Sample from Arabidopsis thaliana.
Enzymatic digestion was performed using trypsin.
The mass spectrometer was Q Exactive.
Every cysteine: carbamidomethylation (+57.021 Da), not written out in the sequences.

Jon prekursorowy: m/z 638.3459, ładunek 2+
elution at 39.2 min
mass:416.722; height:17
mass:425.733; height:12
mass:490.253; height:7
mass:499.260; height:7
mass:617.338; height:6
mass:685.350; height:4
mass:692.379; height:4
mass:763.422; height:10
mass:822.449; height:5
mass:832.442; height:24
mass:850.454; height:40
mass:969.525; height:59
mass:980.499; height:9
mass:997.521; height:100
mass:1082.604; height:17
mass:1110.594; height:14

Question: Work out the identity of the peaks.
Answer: 416.722 is b8-H2O++, 425.733 is b8++, 490.253 is b9-H2O++, 499.260 is b9++, 692.379 is b6, 763.422 is b7, 832.442 is b8-H2O, 850.454 is b8, 969.525 is a9, 980.499 is b9-NH3, 997.521 is b9, 1082.604 is a10, 1110.594 is b10

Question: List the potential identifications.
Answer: NPNRPIASFIF, 99%